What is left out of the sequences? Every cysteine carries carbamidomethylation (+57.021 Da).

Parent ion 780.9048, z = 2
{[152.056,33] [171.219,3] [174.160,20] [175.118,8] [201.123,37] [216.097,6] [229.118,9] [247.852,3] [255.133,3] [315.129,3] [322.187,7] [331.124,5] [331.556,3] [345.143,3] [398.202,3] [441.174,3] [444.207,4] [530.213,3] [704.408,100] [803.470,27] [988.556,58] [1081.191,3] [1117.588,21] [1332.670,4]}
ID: DISGAEGQVPSVVFR [confident]
Modified residues: none; Mass error: +0.4 ppm; Matched intensity: 77%; Bonds covered: 7 of 14; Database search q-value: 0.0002; Measured neutral mass: 1559.795 Da; Stretches of unproven order: D1-I2, S3-A5, G7-Q8, P10-V13
Annotation:
m/z 175.118: y1
m/z 322.187: y2
m/z 704.408: y6
m/z 803.470: y7
m/z 988.556: y9
m/z 1117.588: y10
m/z 1332.670: y13
m/z 229.118: b2
m/z 444.207: b5
m/z 201.123: a2
m/z 216.097: internal SGA
m/z 315.129: internal EGQ

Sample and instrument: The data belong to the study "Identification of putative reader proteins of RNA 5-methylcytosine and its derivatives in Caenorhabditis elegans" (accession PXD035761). The analysed material came from Caenorhabditis elegans. The sample: material: whole worm lysate, RNA bait pulldown; time: gravid adult; medium: NGM plates with E. coli HB101. Protease for the digest: trypsin. MS instrument: Q Exactive. The software merged each recognised isotope cluster into one peak at charge 1.